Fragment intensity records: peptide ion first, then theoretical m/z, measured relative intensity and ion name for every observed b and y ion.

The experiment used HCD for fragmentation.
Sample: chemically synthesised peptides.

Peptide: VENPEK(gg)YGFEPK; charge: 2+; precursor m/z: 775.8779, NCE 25
> 147.113 ... 0.01 y1
> 229.118 ... 0.31 b2
> 244.166 ... 0.37 y2
> 343.161 ... 0.30 b3
> 373.208 ... 0.06 y3
> 440.214 ... 0.01 b4
> 520.277 ... 0.04 y4
> 556.275 ... 0.03 y8++
> 569.257 ... 0.04 b5
> 577.298 ... 0.20 y5
> 604.801 ... 0.93 y9++
> 661.822 ... 1.00 y10++
> 726.344 ... 0.13 y11++
> 740.361 ... 0.29 y6
> 811.394 ... 0.08 b6
> 974.458 ... 0.06 b7
> 982.499 ... 0.13 y7
> 1111.542 ... 0.07 y8
> 1178.548 ... 0.04 b9
> 1208.595 ... 0.72 y9
> 1307.590 ... 0.12 b10
> 1322.638 ... 0.18 y10

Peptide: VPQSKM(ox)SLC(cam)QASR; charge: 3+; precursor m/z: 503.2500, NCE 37
> 175.119 ... 0.20 y1
> 197.128 ... 0.07 b2
> 262.151 ... 0.15 y2
> 311.142 ... 0.05 y5++
> 325.187 ... 0.02 b3
> 333.188 ... 0.36 y3
> 461.247 ... 0.46 y4
> 484.718 ... 0.02 y8++
> 548.766 ... 0.06 y9++
> 588.281 ... 0.04 b10++
> 592.282 ... 0.18 y10++
> 621.277 ... 1.00 y5
> 656.311 ... 0.11 y11++
> 704.837 ... 0.09 y12++
> 734.361 ... 0.19 y6
> 821.393 ... 0.43 y7
> 968.429 ... 0.13 y8
> 1096.524 ... 0.02 y9
> 1183.556 ... 0.03 y10

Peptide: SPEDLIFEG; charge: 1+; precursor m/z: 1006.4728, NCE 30
> 185.092 ... 0.11 b2
> 314.135 ... 0.17 b3
> 352.150 ... 0.04 y3
> 429.162 ... 0.83 b4
> 542.246 ... 1.00 b5
> 655.330 ... 0.31 b6

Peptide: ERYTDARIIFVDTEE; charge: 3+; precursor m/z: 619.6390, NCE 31
> 148.060 ... 0.92 y1
> 277.103 ... 0.08 y2
> 286.151 ... 0.01 b2
> 378.151 ... 0.03 y3
> 446.717 ... 0.03 b7++
> 503.259 ... 0.03 b8++
> 559.801 ... 0.15 b9++
> 633.336 ... 0.41 b10++
> 665.289 ... 0.32 b5
> 682.870 ... 0.41 b11++
> 740.383 ... 1.00 b12++
> 790.907 ... 0.49 b13++
> 855.428 ... 0.82 b14++

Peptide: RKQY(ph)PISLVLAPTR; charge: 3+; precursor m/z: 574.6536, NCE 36
> 175.119 ... 0.10 y1
> 187.113 ... 0.04 y3++
> 276.167 ... 0.01 y2
> 285.203 ... 0.04 b2
> 328.649 ... 0.12 b4++
> 373.219 ... 0.28 y3
> 377.176 ... 0.17 b5++
> 413.262 ... 0.07 b3
> 433.718 ... 0.13 b6++
> 444.257 ... 0.50 y4
> 477.234 ... 0.14 b7++
> 533.776 ... 0.14 b8++
> 557.341 ... 1.00 y5
> 583.310 ... 0.02 b9++
> 656.292 ... 0.19 b4
> 656.409 ... 0.54 y6
> 769.493 ... 0.16 y7
> 856.525 ... 0.37 y8
> 866.428 ... 0.07 b6
> 953.460 ... 0.04 b7
> 969.609 ... 0.03 y9
> 1066.545 ... 0.05 b8
> 1165.613 ... 0.03 b9

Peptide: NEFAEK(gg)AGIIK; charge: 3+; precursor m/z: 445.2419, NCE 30
> 147.113 ... 0.70 y1
> 187.144 ... 0.03 y3++
> 244.093 ... 0.44 b2
> 251.173 ... 0.04 y5++
> 260.197 ... 0.61 y2
> 372.242 ... 0.13 y6++
> 373.281 ... 0.11 y3
> 391.161 ... 0.24 b3
> 430.302 ... 1.00 y4
> 436.764 ... 0.11 y7++
> 462.198 ... 0.07 b4
> 472.282 ... 0.29 y8++
> 501.340 ... 0.99 y5
> 545.816 ... 0.19 y9++
> 591.241 ... 0.04 b5
> 610.338 ... 0.10 y10++
> 743.477 ... 0.26 y6
> 872.520 ... 0.24 y7
> 943.557 ... 0.19 y8
> 961.437 ... 0.02 b8

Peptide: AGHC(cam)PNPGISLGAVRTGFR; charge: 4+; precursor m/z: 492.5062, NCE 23
> 266.125 ... 0.01 b3
> 319.129 ... 0.13 b6++
> 355.205 ... 0.02 y10+++
> 367.656 ... 0.04 b7++
> 392.900 ... 0.02 y11+++
> 396.166 ... 0.30 b8++
> 403.735 ... 0.01 y7++
> 426.155 ... 0.05 b4
> 432.246 ... 0.32 y8++
> 444.258 ... 0.64 y13+++
> 452.708 ... 0.13 b9++
> 488.788 ... 0.13 y9++
> 496.224 ... 0.04 b10++
> 532.304 ... 1.00 y10++
> 588.846 ... 0.40 y11++
> 617.357 ... 0.32 y12++
> 637.251 ... 0.23 b6
> 665.883 ... 0.42 y13++
> 791.325 ... 0.10 b8
> 904.409 ... 0.02 b9

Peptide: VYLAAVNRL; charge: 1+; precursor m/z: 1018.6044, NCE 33
> 263.139 ... 0.78 b2
> 288.203 ... 0.12 y2
> 376.223 ... 0.81 b3
> 402.246 ... 0.23 y3
> 447.260 ... 0.71 b4
> 501.314 ... 0.15 y4
> 518.297 ... 1.00 b5
> 572.352 ... 0.22 y5
> 617.366 ... 0.21 b6
> 643.389 ... 0.13 y6
> 756.473 ... 0.10 y7
> 887.510 ... 0.63 b8